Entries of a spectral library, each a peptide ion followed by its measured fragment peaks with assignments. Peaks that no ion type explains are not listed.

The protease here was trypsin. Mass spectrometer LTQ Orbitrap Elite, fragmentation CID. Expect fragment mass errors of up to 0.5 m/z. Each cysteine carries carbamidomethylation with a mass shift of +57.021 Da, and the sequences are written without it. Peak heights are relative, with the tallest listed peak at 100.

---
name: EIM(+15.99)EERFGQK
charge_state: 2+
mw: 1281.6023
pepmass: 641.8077
mz_values: [632.92,893.46,520.57,479.30,764.49,1022.67,894.47,372.18,501.20,804.46,1118.58,480.41,635.41,876.52,765.41,1008.51,805.47]
intensity_values: [100,10,9,6,6,5,5,5,4,4,3,3,2,2,2,2,2]
ann: ["prec-H2O²⁺","y7","y8²⁺","y4","y6","y8-H2O","y7 iso1","b3-H2O","b4-H2O","b6","b9-H2O","y4 iso1","y5","y7-NH3","y6 iso1","b8","b6 iso1"]
Reliability: 99%

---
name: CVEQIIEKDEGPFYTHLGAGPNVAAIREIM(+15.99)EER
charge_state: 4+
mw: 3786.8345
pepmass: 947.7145
mz_values: [865.13,1053.93,921.70,990.26,974.16,1040.74,1030.68,848.82,973.01,892.08,517.27,1244.52,1115.50,1116.51,630.26,1122.22,743.41,872.48]
intensity_values: [100,39,38,26,14,13,13,12,11,10,9,8,7,6,5,5,4,4]
ann: ["y16²⁺","y28³⁺","y17²⁺","y18²⁺","b16²⁺","y19²⁺","b17²⁺","y23³⁺","y26³⁺","y24³⁺","b4","b10 or y22²⁺","b9","b9 iso1","b5","y20²⁺","b6","b7"]
Reliability: 99%

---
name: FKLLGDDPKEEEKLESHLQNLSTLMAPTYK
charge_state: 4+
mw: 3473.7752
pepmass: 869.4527
mz_values: [1029.98,1067.50,896.40,789.39,924.38,989.53,991.97,822.35,508.16,1011.49,710.40,925.54,851.28,790.36,579.17,1125.58,1143.62,1012.44,1055.25,784.58,1126.70,934.76,740.50,1124.60,1220.60,711.39,1221.69,509.30,674.40,502.24,1343.93]
intensity_values: [100,83,77,56,54,45,43,42,39,37,31,30,29,24,20,19,17,17,16,16,15,14,14,13,13,13,11,10,9,9,8]
ann: ["y27³⁺","y28³⁺","y23³⁺","b7","y8","b17-H2O²⁺","y26³⁺","b21³⁺ or b14²⁺","y4","y9","y6","y8 iso1","b22³⁺","b7 iso1","y5","b10-H2O","b10","y9 iso1","b18²⁺","b20³⁺","b10-H2O iso1","y24³⁺","y13²⁺ or b19-H2O³⁺","y10","y11-H2O","y6 iso1","y11-H2O iso1","y4 iso1","b6","b4","y23²⁺"]
Reliability: 99%

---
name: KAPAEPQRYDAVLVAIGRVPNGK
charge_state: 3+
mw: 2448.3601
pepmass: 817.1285
mz_values: [805.69,911.60,751.25,663.96,727.51,1125.97,770.20,720.61,840.61,912.62,1010.64,728.51,1018.09,415.16,1123.83,977.45,1011.74,841.67,710.46,709.43,670.49,993.53,578.91,1293.87]
intensity_values: [100,78,69,56,56,56,51,48,46,37,33,27,26,25,23,23,19,14,14,13,12,10,10,10]
ann: ["b15²⁺","y9","y21³⁺","b12²⁺","y7","y21²⁺","b14²⁺","b13²⁺","y8","y9 iso1","y10","y7 iso1","b19²⁺","y4","y11 or b21²⁺","y18²⁺","y10 iso1","y8 iso1","y7-NH3","y7-H2O","y6","y10-NH3","b10²⁺","y13"]
Reliability: 99%

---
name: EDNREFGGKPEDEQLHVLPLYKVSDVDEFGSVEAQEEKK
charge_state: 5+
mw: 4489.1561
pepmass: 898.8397
mz_values: [1199.48,861.40,948.60,1033.46,1104.61,941.53,732.38,799.92,1034.43,862.56,1234.33,1105.66,644.35,733.46]
intensity_values: [100,66,59,47,42,39,37,36,33,31,30,28,24,22]
ann: ["y21²⁺","y7","y17²⁺","b9","y10","b16²⁺","y6","y21³⁺","b9 iso1","y7 iso1","b21²⁺ or y33³⁺","y10 iso1","b5 or y5-NH3","y6 iso1"]
Reliability: 99%